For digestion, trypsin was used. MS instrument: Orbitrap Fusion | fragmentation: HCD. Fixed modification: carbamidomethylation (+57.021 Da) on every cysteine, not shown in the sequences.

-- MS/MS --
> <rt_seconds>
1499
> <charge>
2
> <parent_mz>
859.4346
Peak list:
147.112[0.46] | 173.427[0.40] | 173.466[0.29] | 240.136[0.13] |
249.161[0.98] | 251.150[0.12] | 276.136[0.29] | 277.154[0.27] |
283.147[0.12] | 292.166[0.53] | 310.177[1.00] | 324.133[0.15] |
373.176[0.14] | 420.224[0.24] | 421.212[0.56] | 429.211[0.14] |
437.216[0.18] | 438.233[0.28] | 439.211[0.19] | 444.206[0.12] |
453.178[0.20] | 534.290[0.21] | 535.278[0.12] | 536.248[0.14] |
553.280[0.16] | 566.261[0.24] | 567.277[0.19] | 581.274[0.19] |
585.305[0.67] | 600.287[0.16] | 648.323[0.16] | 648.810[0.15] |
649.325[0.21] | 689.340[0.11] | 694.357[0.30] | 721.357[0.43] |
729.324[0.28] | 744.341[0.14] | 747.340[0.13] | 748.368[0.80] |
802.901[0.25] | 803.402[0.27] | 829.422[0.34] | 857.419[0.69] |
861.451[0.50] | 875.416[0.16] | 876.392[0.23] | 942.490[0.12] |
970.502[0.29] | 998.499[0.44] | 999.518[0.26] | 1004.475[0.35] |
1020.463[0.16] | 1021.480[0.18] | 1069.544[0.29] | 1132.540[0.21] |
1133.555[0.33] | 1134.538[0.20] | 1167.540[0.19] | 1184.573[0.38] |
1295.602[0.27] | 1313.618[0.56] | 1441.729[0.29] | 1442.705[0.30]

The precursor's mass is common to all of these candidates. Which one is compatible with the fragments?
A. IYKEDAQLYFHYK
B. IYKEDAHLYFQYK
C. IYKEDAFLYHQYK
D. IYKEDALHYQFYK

B (IYKEDAHLYFQYK). The b and y ions that match come to 13 for A, 22 for B, 14 for C and 18 for D.

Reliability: 0.99
Peak identities: 147.11 -> y1, 249.16 -> a2, 251.15 -> internal HL, 276.14 -> internal FQ, 277.15 -> b2, 292.17 -> y2-H2O, 310.18 -> y2, 324.13 -> internal DAH, 420.22 -> y3-H2O, 421.21 -> y3-NH3, 429.21 -> b7 2+, 437.22 -> internal DAHL, 438.23 -> y3, 444.21 -> internal KEDA, 534.29 -> b4, 535.28 -> y8 2+, 567.28 -> b9 2+, 585.31 -> y4, 648.81 -> y10-NH3 2+, 649.33 -> b5, 721.36 -> y11 2+, 748.37 -> y5, 802.90 -> y12 2+, 803.40 -> y12 2+ iso1, 829.42 -> a7, 857.42 -> b7, 861.45 -> y6, 970.50 -> b8, 998.50 -> y7, 1069.54 -> y8, 1133.56 -> b9, 1167.54 -> y9-NH3, 1184.57 -> y9, 1295.60 -> y10-H2O, 1313.62 -> y10, 1441.73 -> y11